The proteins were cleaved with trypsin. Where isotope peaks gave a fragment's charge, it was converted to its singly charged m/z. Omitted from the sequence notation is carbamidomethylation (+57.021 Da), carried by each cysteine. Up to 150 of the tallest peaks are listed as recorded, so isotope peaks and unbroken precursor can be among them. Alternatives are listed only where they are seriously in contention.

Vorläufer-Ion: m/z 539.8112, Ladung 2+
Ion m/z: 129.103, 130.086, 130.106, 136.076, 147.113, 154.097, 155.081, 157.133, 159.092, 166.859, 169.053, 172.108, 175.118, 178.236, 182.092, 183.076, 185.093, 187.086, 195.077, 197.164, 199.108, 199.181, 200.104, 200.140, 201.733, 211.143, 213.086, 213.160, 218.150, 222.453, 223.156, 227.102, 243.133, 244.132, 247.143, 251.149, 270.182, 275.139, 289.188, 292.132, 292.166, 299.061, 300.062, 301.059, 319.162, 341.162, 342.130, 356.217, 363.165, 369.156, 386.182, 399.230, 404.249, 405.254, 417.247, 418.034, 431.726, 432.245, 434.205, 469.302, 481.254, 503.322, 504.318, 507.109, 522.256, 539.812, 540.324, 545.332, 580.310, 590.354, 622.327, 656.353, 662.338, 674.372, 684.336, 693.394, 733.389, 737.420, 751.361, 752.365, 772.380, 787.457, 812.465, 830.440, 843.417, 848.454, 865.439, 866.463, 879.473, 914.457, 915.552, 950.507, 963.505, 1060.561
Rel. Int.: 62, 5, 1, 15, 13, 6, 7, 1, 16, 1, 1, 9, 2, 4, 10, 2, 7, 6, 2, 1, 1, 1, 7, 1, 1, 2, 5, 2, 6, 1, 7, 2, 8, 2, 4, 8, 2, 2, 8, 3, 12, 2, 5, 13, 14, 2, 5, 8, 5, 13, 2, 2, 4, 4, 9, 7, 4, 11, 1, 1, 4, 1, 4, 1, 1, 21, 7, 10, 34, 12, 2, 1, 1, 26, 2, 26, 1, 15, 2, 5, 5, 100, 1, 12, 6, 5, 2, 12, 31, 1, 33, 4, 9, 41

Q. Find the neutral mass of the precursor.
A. M = (m/z − 1.00728) × 2 = 1077.608 Da.

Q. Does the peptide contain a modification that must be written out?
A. Modifications to report: none.

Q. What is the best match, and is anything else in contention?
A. YKLEIIGDK
Reliability: near certain, 99%

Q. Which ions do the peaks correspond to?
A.
| m/z | ion |
|---|---|
| 129.103 | y1-H2O |
| 130.086 | y1-NH3 |
| 130.106 | y1-H2O iso1 |
| 136.076 | immonium Y |
| 147.113 | y1 |
| 244.132 | y2-H2O |
| 275.139 | b2-NH3 |
| 292.166 | b2 |
| 319.162 | y3 |
| 356.217 | int LEI |
| 405.254 | b3 |
| 432.245 | y4 |
| 469.302 | int LEII |
| 539.812 | p 2+ |
| 545.332 | y5 |
| 674.372 | y6 |
| 787.457 | y7 |
| 915.552 | y8 |

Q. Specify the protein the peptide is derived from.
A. Endoribonuclease Dicer (LOC113498214, A0A7E5W011, Trichoplusia ni), residues 1328 to 1336; it is shared, with other genes numbering 1.

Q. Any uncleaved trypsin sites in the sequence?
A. 1 (after K2).

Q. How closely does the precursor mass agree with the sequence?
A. Calculated m/z 539.8108 implies an error of +0.8 ppm.